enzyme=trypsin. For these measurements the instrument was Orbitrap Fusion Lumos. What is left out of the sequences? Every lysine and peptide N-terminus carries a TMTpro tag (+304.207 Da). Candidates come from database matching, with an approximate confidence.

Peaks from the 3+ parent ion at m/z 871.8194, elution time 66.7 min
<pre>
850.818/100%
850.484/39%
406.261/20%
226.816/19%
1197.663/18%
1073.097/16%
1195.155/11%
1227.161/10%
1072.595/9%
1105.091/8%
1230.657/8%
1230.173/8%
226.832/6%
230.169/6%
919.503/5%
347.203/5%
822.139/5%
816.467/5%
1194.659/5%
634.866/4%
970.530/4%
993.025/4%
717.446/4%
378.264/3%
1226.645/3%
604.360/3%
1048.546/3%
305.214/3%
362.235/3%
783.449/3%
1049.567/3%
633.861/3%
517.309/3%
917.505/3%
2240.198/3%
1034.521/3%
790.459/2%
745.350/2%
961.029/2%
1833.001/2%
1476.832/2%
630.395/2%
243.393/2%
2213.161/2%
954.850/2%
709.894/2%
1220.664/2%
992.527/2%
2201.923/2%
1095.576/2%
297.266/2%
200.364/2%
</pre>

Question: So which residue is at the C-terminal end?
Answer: R (arginine).

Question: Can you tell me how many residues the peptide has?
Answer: Length: 18 residues.

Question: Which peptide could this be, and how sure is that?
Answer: TPTISDEVKQEM(+15.99)LAVATR (prob. 99%)

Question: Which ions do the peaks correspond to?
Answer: 305.214: cleaved tag | 347.203: y3 | 378.264: a1 | 406.261: b1 | 517.309: y5 | 604.360: b3 | 630.395: y6 | 717.446: b4 | 783.449: y11(2+) | 790.459: b9(2+) | 850.484: prec-64(3+) | 850.818: prec-64(3+) M+1 | 919.503: b6 | 970.530: y9-64 | 992.527: b12(2+) | 993.025: b12(2+) M+1 | 1034.521: y9 | 1048.546: b7 | 1833.001: y14-64

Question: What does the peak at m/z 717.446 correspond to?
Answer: The annotation at m/z 717.446 is b4, which stands for the first 4 residues (TPTI), charge 1+.

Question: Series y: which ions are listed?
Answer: y3, y5, y6, y9 and y11.

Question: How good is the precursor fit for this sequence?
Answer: The expected m/z is 871.8186, making the error +0.9 ppm.